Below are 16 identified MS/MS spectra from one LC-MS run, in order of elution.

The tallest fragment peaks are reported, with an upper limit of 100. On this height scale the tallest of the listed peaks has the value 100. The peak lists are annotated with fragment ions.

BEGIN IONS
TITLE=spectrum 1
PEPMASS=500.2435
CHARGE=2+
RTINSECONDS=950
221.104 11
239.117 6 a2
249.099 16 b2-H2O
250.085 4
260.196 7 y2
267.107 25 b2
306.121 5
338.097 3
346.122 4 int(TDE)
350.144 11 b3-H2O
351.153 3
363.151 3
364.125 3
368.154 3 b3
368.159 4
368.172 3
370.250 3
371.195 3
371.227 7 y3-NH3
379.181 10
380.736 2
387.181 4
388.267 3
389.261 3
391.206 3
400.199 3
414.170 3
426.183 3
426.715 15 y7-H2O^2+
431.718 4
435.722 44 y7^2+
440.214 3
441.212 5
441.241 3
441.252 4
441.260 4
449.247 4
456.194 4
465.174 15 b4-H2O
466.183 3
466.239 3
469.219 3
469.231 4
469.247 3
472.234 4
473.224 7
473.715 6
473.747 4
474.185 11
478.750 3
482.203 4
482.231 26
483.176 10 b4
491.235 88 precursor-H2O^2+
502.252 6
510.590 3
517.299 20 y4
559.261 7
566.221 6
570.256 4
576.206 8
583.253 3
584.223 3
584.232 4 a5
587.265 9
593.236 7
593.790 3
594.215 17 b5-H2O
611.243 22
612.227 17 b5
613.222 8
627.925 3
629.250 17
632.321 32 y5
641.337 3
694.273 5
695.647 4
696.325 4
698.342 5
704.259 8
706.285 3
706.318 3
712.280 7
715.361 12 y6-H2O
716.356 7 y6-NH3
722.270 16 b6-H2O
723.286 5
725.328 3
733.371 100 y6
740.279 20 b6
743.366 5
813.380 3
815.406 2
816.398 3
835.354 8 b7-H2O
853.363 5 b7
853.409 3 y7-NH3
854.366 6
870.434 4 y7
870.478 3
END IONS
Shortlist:
- EHTDEQLK: confident

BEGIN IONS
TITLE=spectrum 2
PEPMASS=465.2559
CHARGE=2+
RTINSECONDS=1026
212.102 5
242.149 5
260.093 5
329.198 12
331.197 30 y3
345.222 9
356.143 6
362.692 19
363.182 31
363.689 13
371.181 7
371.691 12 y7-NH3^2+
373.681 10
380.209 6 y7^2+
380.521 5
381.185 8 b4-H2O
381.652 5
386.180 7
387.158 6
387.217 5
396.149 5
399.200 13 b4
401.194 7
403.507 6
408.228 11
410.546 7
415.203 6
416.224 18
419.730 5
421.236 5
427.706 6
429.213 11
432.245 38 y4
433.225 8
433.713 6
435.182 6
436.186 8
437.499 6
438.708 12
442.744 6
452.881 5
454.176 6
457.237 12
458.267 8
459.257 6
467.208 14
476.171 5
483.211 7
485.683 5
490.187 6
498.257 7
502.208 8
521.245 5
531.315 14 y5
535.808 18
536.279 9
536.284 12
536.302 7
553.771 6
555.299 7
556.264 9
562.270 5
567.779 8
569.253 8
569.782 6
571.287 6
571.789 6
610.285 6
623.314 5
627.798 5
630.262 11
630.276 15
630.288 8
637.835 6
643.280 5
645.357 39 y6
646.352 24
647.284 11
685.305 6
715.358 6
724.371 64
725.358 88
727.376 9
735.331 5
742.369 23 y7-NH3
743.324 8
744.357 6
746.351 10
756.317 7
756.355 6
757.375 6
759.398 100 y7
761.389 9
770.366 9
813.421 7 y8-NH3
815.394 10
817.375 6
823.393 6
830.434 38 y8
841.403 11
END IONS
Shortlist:
- VANNVTPSK: confident

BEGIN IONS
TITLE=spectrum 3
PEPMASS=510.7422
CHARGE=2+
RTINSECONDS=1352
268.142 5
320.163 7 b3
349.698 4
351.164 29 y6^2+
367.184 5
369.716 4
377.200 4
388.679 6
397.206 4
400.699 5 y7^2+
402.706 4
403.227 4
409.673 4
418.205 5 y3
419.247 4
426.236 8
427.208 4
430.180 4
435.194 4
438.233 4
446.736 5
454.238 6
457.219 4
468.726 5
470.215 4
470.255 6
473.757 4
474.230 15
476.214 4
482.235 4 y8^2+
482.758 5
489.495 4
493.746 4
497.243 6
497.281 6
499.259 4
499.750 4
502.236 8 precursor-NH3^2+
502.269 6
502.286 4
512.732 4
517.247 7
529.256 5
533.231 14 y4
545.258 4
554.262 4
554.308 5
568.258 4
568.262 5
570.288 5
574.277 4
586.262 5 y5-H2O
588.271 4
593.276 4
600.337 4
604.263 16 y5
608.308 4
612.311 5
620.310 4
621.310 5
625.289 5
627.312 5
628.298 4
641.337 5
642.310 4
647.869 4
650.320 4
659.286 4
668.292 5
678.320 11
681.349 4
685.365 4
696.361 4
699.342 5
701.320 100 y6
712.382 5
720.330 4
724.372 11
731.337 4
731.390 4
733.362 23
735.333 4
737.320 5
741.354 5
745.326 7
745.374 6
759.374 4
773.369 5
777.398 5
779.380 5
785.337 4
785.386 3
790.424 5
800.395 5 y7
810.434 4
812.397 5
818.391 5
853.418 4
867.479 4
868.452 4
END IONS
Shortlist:
- GYVPADENR: confident

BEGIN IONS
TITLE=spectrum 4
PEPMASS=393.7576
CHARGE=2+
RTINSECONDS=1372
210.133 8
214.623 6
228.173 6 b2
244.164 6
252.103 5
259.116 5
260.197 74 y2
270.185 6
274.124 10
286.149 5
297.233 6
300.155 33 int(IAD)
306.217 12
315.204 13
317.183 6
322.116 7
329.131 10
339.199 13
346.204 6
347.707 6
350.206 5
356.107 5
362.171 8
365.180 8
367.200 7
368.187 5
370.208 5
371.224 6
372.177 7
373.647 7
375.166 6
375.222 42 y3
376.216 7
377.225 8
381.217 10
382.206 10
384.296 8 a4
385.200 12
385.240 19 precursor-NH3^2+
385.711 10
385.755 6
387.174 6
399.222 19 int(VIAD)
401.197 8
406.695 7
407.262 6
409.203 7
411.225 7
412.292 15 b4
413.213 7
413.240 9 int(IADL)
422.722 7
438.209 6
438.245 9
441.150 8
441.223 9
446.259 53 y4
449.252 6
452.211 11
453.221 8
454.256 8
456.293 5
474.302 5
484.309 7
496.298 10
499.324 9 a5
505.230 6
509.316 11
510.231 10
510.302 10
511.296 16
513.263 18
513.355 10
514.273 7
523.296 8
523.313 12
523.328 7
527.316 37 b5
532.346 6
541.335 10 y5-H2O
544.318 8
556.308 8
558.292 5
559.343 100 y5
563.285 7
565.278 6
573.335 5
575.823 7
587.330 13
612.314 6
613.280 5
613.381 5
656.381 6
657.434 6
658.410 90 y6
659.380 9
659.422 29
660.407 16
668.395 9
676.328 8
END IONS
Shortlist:
- KVIADLK: confident

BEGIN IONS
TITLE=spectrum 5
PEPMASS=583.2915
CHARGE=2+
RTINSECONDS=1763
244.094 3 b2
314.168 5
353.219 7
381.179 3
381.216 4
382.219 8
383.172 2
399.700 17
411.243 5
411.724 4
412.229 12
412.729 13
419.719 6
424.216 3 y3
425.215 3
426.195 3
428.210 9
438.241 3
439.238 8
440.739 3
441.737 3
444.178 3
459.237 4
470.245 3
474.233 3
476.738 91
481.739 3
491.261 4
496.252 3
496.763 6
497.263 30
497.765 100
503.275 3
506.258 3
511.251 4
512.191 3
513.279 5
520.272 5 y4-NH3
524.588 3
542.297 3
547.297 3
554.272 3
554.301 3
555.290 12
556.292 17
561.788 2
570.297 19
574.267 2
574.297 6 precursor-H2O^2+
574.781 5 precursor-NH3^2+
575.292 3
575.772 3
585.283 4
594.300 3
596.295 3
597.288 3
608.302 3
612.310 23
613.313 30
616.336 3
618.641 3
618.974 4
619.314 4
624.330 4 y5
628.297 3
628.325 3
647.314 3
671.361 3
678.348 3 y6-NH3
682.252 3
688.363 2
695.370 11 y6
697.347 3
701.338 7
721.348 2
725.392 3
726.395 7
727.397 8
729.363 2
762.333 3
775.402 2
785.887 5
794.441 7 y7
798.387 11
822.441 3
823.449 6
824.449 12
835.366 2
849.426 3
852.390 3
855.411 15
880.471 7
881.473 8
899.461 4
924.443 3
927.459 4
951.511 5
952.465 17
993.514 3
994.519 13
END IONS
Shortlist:
- ENGAVASINYK: probable

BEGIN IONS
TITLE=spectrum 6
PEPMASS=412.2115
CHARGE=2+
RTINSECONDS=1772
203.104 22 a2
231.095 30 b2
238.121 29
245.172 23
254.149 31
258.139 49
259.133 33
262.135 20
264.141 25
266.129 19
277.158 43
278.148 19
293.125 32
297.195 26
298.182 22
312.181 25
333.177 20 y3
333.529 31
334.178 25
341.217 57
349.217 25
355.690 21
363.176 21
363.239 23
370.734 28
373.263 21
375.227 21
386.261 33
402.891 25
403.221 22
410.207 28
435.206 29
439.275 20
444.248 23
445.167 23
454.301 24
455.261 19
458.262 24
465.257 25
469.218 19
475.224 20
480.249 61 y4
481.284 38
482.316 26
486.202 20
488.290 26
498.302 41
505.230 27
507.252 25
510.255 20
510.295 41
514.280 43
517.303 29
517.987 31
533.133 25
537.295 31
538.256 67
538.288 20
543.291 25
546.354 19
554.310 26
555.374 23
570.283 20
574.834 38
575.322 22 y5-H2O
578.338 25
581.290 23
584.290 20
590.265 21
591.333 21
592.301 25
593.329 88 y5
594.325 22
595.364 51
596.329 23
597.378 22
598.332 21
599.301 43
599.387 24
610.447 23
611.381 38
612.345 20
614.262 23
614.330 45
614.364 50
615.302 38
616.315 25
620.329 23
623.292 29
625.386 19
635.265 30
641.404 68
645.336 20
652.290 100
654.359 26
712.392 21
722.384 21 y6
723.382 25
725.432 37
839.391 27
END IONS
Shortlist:
- TEIFDAK: probable

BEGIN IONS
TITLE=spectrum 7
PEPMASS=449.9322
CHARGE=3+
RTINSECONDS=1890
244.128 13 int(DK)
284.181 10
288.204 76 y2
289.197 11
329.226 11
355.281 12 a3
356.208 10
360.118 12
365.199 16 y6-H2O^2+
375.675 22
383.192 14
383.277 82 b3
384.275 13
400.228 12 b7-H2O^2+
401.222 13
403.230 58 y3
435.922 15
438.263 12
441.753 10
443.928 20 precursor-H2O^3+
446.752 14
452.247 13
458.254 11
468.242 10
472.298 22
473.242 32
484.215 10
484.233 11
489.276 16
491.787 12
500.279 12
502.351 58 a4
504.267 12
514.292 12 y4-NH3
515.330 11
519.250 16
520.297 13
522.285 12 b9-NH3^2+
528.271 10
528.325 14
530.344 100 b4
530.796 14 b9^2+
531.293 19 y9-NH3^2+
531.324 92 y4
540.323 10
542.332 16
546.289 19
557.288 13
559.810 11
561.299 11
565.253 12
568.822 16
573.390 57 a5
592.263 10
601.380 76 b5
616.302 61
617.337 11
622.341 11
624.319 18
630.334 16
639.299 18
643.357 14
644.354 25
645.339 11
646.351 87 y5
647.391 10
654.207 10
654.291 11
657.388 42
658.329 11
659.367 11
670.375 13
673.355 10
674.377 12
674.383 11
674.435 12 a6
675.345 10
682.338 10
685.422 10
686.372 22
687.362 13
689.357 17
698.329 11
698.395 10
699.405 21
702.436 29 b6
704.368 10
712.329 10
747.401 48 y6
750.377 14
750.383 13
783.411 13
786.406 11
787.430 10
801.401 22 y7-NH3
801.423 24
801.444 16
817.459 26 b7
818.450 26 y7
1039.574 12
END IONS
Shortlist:
- RIIFATDKDLR: confident

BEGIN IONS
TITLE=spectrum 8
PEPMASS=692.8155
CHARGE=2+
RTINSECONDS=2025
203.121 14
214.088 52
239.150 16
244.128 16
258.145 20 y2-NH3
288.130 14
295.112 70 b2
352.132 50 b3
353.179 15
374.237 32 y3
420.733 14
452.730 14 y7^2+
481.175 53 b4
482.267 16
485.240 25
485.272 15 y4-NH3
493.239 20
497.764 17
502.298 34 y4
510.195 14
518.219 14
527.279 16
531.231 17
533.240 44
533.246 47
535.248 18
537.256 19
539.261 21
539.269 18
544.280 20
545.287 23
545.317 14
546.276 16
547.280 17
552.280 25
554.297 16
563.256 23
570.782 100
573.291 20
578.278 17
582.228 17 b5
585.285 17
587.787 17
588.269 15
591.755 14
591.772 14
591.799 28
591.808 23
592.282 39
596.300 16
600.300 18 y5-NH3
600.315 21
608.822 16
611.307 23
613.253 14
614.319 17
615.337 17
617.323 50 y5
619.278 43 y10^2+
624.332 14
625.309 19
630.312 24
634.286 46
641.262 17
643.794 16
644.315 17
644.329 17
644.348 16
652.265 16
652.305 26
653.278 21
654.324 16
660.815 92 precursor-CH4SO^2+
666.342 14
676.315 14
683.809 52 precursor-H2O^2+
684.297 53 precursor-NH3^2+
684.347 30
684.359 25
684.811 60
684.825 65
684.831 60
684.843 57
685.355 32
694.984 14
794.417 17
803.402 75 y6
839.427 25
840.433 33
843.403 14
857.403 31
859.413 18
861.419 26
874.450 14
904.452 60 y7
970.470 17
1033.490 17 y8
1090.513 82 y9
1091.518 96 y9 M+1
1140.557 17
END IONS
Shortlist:
- FM(ox)GETWDQVQK: confident

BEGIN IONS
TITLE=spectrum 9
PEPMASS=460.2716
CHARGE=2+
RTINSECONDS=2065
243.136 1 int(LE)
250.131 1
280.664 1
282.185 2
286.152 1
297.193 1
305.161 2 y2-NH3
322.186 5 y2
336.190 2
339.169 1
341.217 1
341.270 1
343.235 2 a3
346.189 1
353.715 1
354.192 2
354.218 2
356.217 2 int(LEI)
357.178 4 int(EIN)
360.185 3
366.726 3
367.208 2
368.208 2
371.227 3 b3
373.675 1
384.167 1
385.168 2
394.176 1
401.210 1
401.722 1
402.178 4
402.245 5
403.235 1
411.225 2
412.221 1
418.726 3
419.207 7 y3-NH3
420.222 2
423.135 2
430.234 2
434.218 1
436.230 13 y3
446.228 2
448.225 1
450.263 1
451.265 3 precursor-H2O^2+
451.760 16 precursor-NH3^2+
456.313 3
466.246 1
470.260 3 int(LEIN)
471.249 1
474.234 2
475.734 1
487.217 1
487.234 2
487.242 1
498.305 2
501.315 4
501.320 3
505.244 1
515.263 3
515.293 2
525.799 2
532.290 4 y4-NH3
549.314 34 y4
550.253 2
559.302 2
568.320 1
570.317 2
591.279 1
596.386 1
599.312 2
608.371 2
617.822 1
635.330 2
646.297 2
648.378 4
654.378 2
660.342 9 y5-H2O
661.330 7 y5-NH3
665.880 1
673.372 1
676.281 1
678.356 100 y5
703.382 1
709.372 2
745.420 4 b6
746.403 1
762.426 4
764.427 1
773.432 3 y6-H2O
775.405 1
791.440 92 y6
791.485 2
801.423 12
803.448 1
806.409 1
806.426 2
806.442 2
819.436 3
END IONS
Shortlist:
- KLEINFR: confident

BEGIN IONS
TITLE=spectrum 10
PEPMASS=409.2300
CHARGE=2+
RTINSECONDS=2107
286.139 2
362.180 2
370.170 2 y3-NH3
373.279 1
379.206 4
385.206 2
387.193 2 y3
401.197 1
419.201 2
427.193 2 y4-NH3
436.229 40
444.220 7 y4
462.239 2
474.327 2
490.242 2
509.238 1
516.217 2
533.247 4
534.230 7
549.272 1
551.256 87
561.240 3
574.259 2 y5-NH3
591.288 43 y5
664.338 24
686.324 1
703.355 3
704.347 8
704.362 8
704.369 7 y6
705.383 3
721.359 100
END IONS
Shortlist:
- IIFGPDR: confident

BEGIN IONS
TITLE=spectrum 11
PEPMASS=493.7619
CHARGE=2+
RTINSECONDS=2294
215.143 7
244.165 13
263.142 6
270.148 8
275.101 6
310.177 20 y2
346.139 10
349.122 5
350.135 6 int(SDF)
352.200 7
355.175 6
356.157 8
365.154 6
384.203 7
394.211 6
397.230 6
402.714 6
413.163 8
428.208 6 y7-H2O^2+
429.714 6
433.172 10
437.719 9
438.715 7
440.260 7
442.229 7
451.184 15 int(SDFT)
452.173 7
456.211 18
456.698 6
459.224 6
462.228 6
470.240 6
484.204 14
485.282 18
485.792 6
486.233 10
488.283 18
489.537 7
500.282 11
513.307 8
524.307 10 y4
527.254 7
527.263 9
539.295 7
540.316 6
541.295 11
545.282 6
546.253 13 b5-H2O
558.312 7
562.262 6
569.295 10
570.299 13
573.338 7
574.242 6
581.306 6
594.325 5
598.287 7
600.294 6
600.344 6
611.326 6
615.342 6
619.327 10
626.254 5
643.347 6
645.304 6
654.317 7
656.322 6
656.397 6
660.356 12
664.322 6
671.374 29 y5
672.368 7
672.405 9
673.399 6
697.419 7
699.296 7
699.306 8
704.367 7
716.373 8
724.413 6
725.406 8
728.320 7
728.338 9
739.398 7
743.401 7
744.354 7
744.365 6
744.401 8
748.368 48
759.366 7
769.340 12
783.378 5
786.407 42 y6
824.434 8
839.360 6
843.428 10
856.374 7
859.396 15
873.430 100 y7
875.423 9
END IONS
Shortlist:
- ISDFTIYK: confident

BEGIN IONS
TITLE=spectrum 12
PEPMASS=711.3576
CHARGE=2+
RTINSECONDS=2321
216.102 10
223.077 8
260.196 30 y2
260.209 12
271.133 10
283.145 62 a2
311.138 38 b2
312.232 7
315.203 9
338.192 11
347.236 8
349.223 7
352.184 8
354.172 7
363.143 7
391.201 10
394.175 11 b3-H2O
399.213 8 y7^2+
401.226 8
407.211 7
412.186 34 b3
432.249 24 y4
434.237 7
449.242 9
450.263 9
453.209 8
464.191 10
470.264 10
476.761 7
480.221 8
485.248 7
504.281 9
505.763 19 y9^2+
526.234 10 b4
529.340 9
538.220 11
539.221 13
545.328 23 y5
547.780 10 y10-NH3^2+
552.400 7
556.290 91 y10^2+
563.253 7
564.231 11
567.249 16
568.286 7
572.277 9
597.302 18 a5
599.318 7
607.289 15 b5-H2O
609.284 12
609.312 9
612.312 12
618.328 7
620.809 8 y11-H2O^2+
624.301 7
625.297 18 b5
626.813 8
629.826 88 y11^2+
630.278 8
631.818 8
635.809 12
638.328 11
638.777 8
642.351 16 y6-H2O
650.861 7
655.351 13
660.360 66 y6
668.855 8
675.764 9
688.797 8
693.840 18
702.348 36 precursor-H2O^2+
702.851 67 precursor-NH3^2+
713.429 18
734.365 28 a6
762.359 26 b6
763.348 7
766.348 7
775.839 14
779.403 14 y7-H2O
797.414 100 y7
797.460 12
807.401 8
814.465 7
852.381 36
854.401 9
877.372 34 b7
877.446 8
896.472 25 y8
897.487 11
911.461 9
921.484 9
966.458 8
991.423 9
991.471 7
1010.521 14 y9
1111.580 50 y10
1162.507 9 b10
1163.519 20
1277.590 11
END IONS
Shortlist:
- YFTNVHDLGDLK: confident

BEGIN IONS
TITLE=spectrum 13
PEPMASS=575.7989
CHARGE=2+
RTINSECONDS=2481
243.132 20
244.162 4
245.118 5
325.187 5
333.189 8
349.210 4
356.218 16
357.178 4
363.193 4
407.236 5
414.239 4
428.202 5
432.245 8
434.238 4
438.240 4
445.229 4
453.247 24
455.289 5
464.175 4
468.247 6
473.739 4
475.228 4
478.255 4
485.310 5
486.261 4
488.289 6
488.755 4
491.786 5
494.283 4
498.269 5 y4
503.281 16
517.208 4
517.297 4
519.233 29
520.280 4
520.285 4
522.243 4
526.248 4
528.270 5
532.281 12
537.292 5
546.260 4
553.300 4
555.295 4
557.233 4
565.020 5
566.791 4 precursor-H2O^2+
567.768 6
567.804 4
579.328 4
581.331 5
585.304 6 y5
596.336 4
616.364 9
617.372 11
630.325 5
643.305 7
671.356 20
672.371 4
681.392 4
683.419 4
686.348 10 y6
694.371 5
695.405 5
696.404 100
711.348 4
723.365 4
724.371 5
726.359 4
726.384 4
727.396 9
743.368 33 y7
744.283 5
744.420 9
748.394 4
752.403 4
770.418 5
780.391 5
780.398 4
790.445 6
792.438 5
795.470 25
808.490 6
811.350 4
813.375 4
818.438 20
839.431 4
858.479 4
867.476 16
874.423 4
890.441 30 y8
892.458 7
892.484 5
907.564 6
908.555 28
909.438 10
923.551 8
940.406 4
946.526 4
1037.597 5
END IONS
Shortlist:
- LFFGTSPEPR: probable

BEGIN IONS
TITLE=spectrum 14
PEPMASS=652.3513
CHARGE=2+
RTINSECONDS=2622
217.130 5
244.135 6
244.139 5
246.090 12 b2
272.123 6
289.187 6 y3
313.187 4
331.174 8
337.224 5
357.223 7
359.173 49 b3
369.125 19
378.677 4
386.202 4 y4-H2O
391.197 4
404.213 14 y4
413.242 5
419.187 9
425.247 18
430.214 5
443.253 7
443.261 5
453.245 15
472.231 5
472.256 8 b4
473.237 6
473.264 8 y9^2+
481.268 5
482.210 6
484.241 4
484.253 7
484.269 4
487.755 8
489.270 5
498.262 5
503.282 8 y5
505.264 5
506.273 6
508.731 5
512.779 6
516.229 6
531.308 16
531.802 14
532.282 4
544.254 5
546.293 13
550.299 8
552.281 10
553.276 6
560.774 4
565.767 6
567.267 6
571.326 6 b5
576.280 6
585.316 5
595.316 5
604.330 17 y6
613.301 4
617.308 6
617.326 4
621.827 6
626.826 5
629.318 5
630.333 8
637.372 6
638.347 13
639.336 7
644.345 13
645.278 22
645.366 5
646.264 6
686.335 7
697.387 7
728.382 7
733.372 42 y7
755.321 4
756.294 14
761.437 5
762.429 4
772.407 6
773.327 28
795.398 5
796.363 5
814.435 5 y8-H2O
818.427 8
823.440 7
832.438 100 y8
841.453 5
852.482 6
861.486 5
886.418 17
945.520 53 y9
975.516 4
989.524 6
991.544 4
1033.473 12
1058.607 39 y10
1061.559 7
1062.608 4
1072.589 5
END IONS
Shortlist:
- NMLIVETVDAAK: confident

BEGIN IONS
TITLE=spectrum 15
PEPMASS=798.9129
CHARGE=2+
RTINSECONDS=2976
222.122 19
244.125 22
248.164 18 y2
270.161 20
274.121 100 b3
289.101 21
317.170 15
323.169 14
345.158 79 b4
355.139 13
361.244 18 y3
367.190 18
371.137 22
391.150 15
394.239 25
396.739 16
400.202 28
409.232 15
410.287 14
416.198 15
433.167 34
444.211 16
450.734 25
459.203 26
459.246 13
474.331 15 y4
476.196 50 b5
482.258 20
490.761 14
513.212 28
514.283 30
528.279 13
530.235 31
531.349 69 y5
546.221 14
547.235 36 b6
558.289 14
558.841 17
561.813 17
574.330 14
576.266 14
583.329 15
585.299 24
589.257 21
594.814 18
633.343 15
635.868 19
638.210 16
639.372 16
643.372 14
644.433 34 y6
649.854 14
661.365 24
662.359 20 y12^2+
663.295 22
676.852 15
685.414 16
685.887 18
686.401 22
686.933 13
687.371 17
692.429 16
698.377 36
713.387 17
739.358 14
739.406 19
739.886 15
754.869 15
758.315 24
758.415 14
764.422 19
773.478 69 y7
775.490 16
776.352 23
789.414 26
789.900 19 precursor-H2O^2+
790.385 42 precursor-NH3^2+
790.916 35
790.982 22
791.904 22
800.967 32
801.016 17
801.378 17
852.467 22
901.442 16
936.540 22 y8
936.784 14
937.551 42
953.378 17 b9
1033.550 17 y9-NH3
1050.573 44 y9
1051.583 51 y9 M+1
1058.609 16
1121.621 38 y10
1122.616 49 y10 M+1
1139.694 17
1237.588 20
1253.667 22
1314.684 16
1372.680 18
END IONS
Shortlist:
- MAAAMANYELGLLTK: confident

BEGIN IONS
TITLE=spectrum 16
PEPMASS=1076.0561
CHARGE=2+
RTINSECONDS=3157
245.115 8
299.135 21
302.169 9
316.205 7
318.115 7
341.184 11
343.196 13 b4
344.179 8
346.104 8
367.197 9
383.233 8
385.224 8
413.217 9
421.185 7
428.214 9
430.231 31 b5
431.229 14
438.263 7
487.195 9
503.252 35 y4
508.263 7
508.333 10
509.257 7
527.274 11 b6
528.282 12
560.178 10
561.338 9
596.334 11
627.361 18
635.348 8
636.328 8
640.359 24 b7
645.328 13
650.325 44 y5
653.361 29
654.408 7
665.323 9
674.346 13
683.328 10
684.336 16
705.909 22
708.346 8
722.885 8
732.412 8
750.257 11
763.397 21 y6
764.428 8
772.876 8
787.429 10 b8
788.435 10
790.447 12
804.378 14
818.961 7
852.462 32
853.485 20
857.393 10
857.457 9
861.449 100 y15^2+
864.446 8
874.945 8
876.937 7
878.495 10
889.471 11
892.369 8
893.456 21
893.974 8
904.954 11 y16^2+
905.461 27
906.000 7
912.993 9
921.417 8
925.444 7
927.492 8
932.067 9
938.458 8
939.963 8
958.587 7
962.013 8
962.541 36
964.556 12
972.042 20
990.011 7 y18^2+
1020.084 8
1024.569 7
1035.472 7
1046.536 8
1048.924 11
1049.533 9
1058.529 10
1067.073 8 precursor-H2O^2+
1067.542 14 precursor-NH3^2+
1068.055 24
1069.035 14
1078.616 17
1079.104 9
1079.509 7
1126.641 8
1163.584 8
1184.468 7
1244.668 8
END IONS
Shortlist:
- ATGLSPLFTENGSIIFEQAR: probable

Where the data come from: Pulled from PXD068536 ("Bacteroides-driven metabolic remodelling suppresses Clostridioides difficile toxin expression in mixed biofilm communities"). The sample comes from Phocaeicola dorei CL02T00C15. The study asks how Bacteroides species change Clostridioides difficile toxin expression in mixed biofilms. Proteomics compares Phocaeicola (Bacteroides) dorei biofilms grown alone with biofilms co-cultured with C. difficile, three biological replicates each. Experimental condition: strain: CL02T00C15; medium: SAB+ broth. Cleavage enzyme: trypsin. Spectra were acquired on timsTOF Pro.